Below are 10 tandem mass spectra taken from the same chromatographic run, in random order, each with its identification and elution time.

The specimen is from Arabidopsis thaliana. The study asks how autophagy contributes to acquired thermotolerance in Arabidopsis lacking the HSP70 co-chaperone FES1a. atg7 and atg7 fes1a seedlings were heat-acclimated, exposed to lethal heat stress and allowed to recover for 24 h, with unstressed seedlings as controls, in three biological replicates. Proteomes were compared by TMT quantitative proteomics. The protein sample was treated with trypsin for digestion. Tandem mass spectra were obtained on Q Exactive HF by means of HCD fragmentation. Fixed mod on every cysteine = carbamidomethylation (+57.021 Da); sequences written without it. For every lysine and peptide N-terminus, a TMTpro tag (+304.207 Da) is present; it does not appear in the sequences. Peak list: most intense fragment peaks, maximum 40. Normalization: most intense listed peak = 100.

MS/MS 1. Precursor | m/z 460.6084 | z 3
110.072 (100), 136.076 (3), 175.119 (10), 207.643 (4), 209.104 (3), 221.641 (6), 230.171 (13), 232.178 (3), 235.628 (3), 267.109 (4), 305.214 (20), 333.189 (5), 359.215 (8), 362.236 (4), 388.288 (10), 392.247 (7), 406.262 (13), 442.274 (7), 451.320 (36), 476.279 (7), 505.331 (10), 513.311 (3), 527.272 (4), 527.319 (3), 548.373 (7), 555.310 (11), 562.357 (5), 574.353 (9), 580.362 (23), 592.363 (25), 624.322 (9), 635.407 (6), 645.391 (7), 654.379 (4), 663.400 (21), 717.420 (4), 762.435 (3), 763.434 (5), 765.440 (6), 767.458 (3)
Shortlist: {"TVSAHEK": "firm, 99%"}
Labelled peaks:
110.072 100 immonium H
136.076 3 ?
175.119 10 ?
207.643 4 ?
209.104 3 internal-AH
221.641 6 ?
230.171 13 ?
232.178 3 ?
235.628 3 ?
267.109 4 internal-HE
305.214 20 whole tag
333.189 5 ?
359.215 8 y3^2+
362.236 4 ?
388.288 10 ?
392.247 7 ?
406.262 13 b1
442.274 7 ?
451.320 36 y1
476.279 7 ?
505.331 10 b2
513.311 3 ?
527.272 4 ?
527.319 3 ?
548.373 7 ?
555.310 11 ?
562.357 5 y2-18
574.353 9 b3-18
580.362 23 y2
592.363 25 b3
624.322 9 ?
635.407 6 a4
645.391 7 b4-18
654.379 4 ?
663.400 21 b4
717.420 4 y3
762.435 3 ?
763.434 5 ?
765.440 6 ?
767.458 3 ?
Eluted at 19.7 min

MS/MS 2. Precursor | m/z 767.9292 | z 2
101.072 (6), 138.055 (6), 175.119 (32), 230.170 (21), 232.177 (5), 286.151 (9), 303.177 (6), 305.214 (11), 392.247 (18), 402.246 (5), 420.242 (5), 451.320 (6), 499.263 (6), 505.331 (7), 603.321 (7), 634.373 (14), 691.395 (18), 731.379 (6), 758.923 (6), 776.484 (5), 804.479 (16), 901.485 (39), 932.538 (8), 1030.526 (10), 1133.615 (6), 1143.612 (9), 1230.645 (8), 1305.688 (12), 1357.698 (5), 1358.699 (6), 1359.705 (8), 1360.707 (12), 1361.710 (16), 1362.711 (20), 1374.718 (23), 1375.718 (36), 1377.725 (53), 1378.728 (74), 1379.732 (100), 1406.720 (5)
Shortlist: {"SLEGLQSNVQR": "firm, 99%"}
Labelled peaks:
101.072 6 immonium Q
138.055 6 ?
175.119 32 y1
230.170 21 ?
232.177 5 ?
286.151 9 y2-17
303.177 6 y2
305.214 11 whole tag
392.247 18 b1
402.246 5 y3
420.242 5 ?
451.320 6 ?
499.263 6 y4-17
505.331 7 b2
603.321 7 y5
634.373 14 b3
691.395 18 b4
731.379 6 y6
758.923 6 precursor-18^2+
776.484 5 a5
804.479 16 b5
901.485 39 y8
932.538 8 b6
1030.526 10 y9
1133.615 6 b8
1143.612 9 y10
1230.645 8 ?
1305.688 12 ?
1357.698 5 ?
1358.699 6 ?
1359.705 8 ?
1360.707 12 ?
1361.710 16 ?
1362.711 20 ?
1374.718 23 ?
1375.718 36 ?
1377.725 53 ?
1378.728 74 ?
1379.732 100 ?
1406.720 5 ?
Eluted at 44.4 min

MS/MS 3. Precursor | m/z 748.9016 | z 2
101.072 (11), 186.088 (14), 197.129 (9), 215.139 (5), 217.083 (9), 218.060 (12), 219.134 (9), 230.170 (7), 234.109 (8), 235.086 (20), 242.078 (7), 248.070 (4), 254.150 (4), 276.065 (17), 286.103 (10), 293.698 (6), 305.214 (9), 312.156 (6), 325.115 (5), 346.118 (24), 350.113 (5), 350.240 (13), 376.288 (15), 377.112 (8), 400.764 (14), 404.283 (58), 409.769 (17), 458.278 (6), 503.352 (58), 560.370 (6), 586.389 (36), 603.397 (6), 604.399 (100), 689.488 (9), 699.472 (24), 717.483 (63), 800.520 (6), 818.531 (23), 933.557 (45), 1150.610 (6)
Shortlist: {"VVTITDCGQLS": "firm, 99%"}
Labelled peaks:
101.072 11 immonium Q
186.088 14 internal-GQ
197.129 9 internal-TI-18
215.139 5 internal-TI
217.083 9 internal-TD
218.060 12 internal-CG
219.134 9 y2
230.170 7 ?
234.109 8 ?
235.086 20 ?
242.078 7 ?
248.070 4 internal-DC-28
254.150 4 ?
276.065 17 internal-DC
286.103 10 ?
293.698 6 ?
305.214 9 whole tag
312.156 6 ?
325.115 5 ?
346.118 24 internal-CGQ
350.113 5 ?
350.240 13 ?
376.288 15 a1
377.112 8 internal-TDC
400.764 14 ?
404.283 58 b1
409.769 17 ?
458.278 6 ?
503.352 58 b2
560.370 6 ?
586.389 36 b3-18
603.397 6 ?
604.399 100 b3
689.488 9 a4
699.472 24 b4-18
717.483 63 b4
800.520 6 b5-18
818.531 23 b5
933.557 45 b6
1150.610 6 b8
Eluted at 66.1 min

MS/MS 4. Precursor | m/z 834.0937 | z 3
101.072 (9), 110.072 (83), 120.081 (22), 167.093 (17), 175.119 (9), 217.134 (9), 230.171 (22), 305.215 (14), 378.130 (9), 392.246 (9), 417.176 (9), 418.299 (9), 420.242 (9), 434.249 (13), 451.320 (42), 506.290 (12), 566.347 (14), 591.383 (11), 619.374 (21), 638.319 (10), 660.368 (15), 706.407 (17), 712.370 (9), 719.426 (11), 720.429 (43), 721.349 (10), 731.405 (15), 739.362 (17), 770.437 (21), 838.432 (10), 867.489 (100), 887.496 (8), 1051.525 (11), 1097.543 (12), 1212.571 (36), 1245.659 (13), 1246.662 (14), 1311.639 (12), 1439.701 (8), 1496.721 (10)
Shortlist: {"SNLSEFDDVQGHPGFDK": "firm, 99%"}
Labelled peaks:
101.072 9 immonium Q
110.072 83 immonium H
120.081 22 immonium F
167.093 17 ?
175.119 9 ?
217.134 9 ?
230.171 22 ?
305.215 14 whole tag
378.130 9 internal-FDD
392.246 9 b1
417.176 9 internal-PGFD
418.299 9 ?
420.242 9 ?
434.249 13 y5^2+
451.320 42 y1
506.290 12 b2
566.347 14 y2
591.383 11 a3
619.374 21 b3
638.319 10 ?
660.368 15 ?
706.407 17 b4
712.370 9 ?
719.426 11 ?
720.429 43 ?
721.349 10 ?
731.405 15 ?
739.362 17 ?
770.437 21 y4
838.432 10 ?
867.489 100 y5
887.496 8 ?
1051.525 11 ?
1097.543 12 b7
1212.571 36 b8
1245.659 13 ?
1246.662 14 ?
1311.639 12 b9
1439.701 8 b10
1496.721 10 b11
Eluted at 60.1 min

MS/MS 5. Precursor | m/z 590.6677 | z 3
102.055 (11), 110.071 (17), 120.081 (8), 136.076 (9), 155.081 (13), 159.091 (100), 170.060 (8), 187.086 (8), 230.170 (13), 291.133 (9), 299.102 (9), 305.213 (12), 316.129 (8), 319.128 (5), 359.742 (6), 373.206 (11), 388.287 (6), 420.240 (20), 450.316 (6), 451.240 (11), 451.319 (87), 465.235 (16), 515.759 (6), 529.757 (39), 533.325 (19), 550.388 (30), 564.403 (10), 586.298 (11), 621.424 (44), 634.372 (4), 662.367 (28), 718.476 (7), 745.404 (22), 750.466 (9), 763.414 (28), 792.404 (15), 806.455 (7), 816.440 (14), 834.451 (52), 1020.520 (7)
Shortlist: {"DIETAWEAVK": "firm, 99%"}
Labelled peaks:
102.055 11 immonium E
110.071 17 ?
120.081 8 ?
136.076 9 ?
155.081 13 ?
159.091 100 immonium W
170.060 8 ?
187.086 8 ?
230.170 13 ?
291.133 9 ?
299.102 9 ?
305.213 12 whole tag
316.129 8 internal-WE
319.128 5 ?
359.742 6 ?
373.206 11 ?
388.287 6 ?
420.240 20 b1
450.316 6 ?
451.240 11 ?
451.319 87 y1
465.235 16 ?
515.759 6 ?
529.757 39 ?
533.325 19 b2
550.388 30 y2
564.403 10 ?
586.298 11 ?
621.424 44 y3
634.372 4 a3
662.367 28 b3
718.476 7 ?
745.404 22 b4-18
750.466 9 y4
763.414 28 b4
792.404 15 ?
806.455 7 a5
816.440 14 b5-18
834.451 52 b5
1020.520 7 ?
Eluted at 75.0 min

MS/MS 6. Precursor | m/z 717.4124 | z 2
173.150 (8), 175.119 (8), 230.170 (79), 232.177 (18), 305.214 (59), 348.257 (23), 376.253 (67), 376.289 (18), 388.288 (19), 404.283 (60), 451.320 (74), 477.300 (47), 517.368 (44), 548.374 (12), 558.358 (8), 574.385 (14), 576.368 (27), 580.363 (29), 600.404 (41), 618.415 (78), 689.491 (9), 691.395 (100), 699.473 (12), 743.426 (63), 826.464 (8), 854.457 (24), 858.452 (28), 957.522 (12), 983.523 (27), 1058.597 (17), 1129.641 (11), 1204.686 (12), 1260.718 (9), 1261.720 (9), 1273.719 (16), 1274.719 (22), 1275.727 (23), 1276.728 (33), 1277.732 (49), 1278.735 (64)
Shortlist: {"ATVDYEK": "firm, 99%"}
Labelled peaks:
173.150 8 ?
175.119 8 ?
230.170 79 ?
232.177 18 ?
305.214 59 whole tag
348.257 23 a1
376.253 67 b1
376.289 18 ?
388.288 19 ?
404.283 60 ?
451.320 74 y1
477.300 47 b2
517.368 44 ?
548.374 12 a3
558.358 8 b3-18
574.385 14 ?
576.368 27 b3
580.363 29 y2
600.404 41 ?
618.415 78 ?
689.491 9 ?
691.395 100 b4
699.473 12 ?
743.426 63 y3
826.464 8 a5
854.457 24 b5
858.452 28 y4
957.522 12 y5
983.523 27 ?
1058.597 17 ?
1129.641 11 ?
1204.686 12 ?
1260.718 9 ?
1261.720 9 ?
1273.719 16 ?
1274.719 22 ?
1275.727 23 ?
1276.728 33 ?
1277.732 49 ?
1278.735 64 ?
Eluted at 38.9 min

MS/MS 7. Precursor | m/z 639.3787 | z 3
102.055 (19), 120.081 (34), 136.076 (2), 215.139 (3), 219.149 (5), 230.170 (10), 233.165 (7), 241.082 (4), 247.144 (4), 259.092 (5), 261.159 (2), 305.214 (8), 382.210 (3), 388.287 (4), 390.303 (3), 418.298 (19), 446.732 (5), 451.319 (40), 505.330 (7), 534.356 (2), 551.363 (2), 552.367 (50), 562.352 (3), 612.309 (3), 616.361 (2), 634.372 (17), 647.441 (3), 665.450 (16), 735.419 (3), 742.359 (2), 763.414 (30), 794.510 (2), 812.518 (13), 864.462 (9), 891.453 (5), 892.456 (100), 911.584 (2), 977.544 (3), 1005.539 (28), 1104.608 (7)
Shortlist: {"ISEEEIVFLTK": "firm, 99%"}
Labelled peaks:
102.055 19 immonium E
120.081 34 immonium F
136.076 2 ?
215.139 3 internal-LT
219.149 5 internal-VF-28
230.170 10 ?
233.165 7 internal-FL-28
241.082 4 internal-EE-18
247.144 4 internal-VF
259.092 5 internal-EE
261.159 2 internal-FL
305.214 8 whole tag
382.210 3 ?
388.287 4 ?
390.303 3 a1
418.298 19 b1
446.732 5 ?
451.319 40 y1
505.330 7 b2
534.356 2 y2-18
551.363 2 ?
552.367 50 y2
562.352 3 ?
612.309 3 ?
616.361 2 b3-18
634.372 17 b3
647.441 3 y3-18
665.450 16 y3
735.419 3 a4
742.359 2 ?
763.414 30 b4
794.510 2 y4-18
812.518 13 y4
864.462 9 a5
891.453 5 ?
892.456 100 b5
911.584 2 y5
977.544 3 a6
1005.539 28 b6
1104.608 7 b7
Eluted at 77.4 min

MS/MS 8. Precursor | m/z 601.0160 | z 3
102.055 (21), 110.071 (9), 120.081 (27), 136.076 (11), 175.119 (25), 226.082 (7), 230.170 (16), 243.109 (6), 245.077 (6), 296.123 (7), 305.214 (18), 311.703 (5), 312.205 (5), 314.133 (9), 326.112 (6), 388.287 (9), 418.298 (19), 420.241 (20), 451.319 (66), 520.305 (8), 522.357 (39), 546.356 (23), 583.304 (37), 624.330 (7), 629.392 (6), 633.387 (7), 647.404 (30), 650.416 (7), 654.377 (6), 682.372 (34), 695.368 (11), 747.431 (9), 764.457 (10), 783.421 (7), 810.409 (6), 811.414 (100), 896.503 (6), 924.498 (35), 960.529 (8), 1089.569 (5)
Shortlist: {"DYVELINQAK": "firm, 99%"}
Labelled peaks:
102.055 21 immonium E
110.071 9 ?
120.081 27 ?
136.076 11 immonium Y
175.119 25 ?
226.082 7 ?
230.170 16 ?
243.109 6 internal-NQ
245.077 6 ?
296.123 7 ?
305.214 18 whole tag
311.703 5 ?
312.205 5 ?
314.133 9 ?
326.112 6 ?
388.287 9 ?
418.298 19 ?
420.241 20 b1
451.319 66 y1
520.305 8 ?
522.357 39 y2
546.356 23 ?
583.304 37 b2
624.330 7 ?
629.392 6 ?
633.387 7 y3-17
647.404 30 ?
650.416 7 y3
654.377 6 a3
682.372 34 b3
695.368 11 ?
747.431 9 y4-17
764.457 10 y4
783.421 7 a4
810.409 6 ?
811.414 100 b4
896.503 6 a5
924.498 35 b5
960.529 8 ?
1089.569 5 ?
Eluted at 72.8 min

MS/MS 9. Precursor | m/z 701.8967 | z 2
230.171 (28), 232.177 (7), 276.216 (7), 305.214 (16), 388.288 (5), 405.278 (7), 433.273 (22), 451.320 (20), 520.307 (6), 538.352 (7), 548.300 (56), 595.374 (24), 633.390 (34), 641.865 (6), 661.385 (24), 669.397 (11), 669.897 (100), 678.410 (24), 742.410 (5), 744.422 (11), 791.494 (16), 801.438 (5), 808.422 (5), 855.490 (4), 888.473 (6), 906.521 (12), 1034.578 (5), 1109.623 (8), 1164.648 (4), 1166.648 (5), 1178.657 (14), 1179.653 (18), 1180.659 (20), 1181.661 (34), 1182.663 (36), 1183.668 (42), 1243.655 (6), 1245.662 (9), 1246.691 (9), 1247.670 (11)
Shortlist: {"QDIM[Oxidation]GSK": "firm, 99%"}
Labelled peaks:
230.171 28 ?
232.177 7 ?
276.216 7 ?
305.214 16 whole tag
388.288 5 ?
405.278 7 a1
433.273 22 b1
451.320 20 y1
520.307 6 a2
538.352 7 y2
548.300 56 b2
595.374 24 y3
633.390 34 a3
641.865 6 ?
661.385 24 b3
669.397 11 ?
669.897 100 precursor-64^2+
678.410 24 y4-64
742.410 5 y4
744.422 11 b4-64
791.494 16 y5-64
801.438 5 b5-64
808.422 5 b4
855.490 4 y5
888.473 6 b6-64
906.521 12 y6-64
1034.578 5 ?
1109.623 8 ?
1164.648 4 ?
1166.648 5 ?
1178.657 14 ?
1179.653 18 ?
1180.659 20 ?
1181.661 34 ?
1182.663 36 ?
1183.668 42 ?
1243.655 6 ?
1245.662 9 ?
1246.691 9 ?
1247.670 11 ?
Eluted at 26.5 min

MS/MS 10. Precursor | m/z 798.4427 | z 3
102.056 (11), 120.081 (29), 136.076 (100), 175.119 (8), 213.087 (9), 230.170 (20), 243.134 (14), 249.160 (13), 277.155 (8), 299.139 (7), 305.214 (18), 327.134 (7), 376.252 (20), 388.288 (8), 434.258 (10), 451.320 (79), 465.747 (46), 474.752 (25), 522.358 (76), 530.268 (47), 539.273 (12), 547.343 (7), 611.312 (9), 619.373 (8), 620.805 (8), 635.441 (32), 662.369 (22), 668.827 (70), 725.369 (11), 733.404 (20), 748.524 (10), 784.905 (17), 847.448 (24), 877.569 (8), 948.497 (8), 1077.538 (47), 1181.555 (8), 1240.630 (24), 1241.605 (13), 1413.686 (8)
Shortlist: {"ELDANTEYYIELLAK": "firm, 99%"}
Labelled peaks:
102.056 11 immonium E
120.081 29 ?
136.076 100 immonium Y
175.119 8 ?
213.087 9 ?
230.170 20 ?
243.134 14 internal-IE
249.160 13 internal-YI-28
277.155 8 internal-YI
299.139 7 internal-YY-28
305.214 18 whole tag
327.134 7 internal-YY
376.252 20 ?
388.288 8 ?
434.258 10 b1
451.320 79 y1
465.747 46 ?
474.752 25 ?
522.358 76 y2
530.268 47 ?
539.273 12 ?
547.343 7 b2
611.312 9 ?
619.373 8 ?
620.805 8 ?
635.441 32 y3
662.369 22 b3
668.827 70 ?
725.369 11 ?
733.404 20 b4
748.524 10 y4
784.905 17 ?
847.448 24 b5
877.569 8 y5
948.497 8 b6
1077.538 47 b7
1181.555 8 ?
1240.630 24 ?
1241.605 13 ?
1413.686 8 ?
Eluted at 79.3 min